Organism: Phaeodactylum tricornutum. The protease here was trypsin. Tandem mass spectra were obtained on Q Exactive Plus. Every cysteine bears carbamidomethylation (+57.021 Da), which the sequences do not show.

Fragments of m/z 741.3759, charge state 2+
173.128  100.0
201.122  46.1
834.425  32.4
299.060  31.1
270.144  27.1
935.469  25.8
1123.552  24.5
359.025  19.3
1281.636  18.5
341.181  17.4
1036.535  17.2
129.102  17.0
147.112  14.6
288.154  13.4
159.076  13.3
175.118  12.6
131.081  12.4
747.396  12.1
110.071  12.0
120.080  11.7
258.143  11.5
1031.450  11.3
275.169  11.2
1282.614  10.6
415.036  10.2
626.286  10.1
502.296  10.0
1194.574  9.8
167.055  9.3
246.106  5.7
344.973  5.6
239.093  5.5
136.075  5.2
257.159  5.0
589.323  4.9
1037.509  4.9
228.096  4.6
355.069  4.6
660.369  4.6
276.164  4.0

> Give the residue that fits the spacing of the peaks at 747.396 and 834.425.
The separation is 87.029, consistent with serine (S) at residue mass 87.032.

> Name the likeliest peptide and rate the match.
SISASTTSSASNIQK
Conf.: 99%

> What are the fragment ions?
129.102 y1-18, 131.081 int(SA-28), 147.112 y1, 159.076 int(SA), 173.128 a2, 201.122 b2, 228.096 int(SAS-18), 246.106 int(SAS), 257.159 y2-18, 258.143 y2-17, 270.144 b3-18, 275.169 y2, 288.154 b3, 341.181 b4-18, 502.296 y4, 589.323 y5, 660.369 y6, 747.396 y7, 834.425 y8, 935.469 y9, 1123.552 y11

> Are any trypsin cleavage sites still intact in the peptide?
No missed sites.

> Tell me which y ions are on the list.
y1, y2, y4, y5, y6, y7, y8, y9 and y11.

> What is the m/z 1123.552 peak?
m/z 1123.552 is identified as y11, representing the last 11 residues (STTSSASNIQK), charge 1+.